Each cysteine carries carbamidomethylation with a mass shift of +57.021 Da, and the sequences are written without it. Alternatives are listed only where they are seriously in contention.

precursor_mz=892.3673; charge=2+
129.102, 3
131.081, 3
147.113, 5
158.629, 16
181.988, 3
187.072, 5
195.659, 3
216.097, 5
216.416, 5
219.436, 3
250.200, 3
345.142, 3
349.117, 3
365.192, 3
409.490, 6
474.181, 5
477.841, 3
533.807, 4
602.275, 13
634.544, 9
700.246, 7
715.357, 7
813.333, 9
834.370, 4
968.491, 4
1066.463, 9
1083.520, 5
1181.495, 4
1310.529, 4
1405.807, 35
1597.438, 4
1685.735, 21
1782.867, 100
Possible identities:
1) SAGEEEDGPVLT[+79.9663]DEQK, probability 90%
Mods: phosphorylation on T12; Formula: C69H111N18O35P; Monoisotopic mass: 1782.7197 Da; Error: +0.2 ppm; Share of listed intensity explained: 27%; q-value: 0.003; Protein: ADP-ribosylation factor-like protein 6-interacting protein 4 (ARL6IP4, Q66PJ3); Position in protein: 148-163; Species: Homo sapiens; Precursor neutral mass: 1782.720 Da; Order taken from the database: S1-G3, G8-V10, T12-Q15
Peak identities:
* 129.10 = y_1-H2O
* 131.08 = a_2
* 147.11 = y_1
* 216.10 = b_3
* 345.14 = b_4
* 474.18 = b_5
* 602.28 = y_5-H3PO4
* 700.25 = y_5
* 715.36 = y_6-H3PO4
* 813.33 = y_6
* 968.49 = y_9-H3PO4
* 1066.46 = y_9
* 1083.52 = y_10-H3PO4
* 1181.50 = y_10
* 1310.53 = y_11

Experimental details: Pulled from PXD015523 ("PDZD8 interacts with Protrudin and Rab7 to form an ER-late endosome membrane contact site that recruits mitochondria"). Sample organism: Homo sapiens. Experimental condition: strain: HCT116; material: cells; treatment: DSP crosslinking; extract: immunoprecipitation, on-bead tryptic digest. The digesting enzyme was trypsin. Instrument for these spectra: Q Exactive Plus. Multiply charged fragments may be listed at their singly charged m/z, since the data were charge-deconvoluted.